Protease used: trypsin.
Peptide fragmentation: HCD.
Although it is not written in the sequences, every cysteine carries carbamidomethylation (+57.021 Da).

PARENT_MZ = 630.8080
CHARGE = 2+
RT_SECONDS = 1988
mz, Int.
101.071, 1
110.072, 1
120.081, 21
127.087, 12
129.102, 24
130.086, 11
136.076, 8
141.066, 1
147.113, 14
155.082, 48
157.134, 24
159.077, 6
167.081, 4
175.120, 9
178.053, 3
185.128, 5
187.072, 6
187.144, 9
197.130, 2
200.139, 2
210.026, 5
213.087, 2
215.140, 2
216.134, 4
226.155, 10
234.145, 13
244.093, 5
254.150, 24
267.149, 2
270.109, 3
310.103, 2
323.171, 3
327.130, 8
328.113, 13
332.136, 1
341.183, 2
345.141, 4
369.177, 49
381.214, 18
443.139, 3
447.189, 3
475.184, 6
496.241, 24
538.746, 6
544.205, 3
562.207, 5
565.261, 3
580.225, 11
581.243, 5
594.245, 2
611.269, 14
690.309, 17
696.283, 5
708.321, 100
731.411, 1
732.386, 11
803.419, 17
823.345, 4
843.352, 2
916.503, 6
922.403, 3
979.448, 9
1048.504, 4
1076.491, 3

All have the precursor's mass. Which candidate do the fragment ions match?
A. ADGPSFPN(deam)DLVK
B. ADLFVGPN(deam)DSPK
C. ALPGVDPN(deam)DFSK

Choice C, ALPGVDPN(deam)DFSK.

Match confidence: near certain, 99%
Ion assignments:
immonium F 120.08
int PG-CO 127.09
y(1)-H2O 129.10
y(1)-NH3 130.09
y(1) 147.11
int PG 155.08
a(2) 157.13
b(2) 185.13
int DP 213.09
y(2)-H2O 216.13
y(2) 234.15
int PGV 254.15
int DPN(deam) 328.11
int PGVD 369.18
y(3) 381.21
int DPN(deam)D 443.14
int PN(deam)DF 475.18
y(4) 496.24
y(10) 2+ 538.75
y(5)-NH3 594.25
y(5) 611.27
y(6)-H2O 690.31
y(6) 708.32
y(7) 823.35
y(10) 1076.49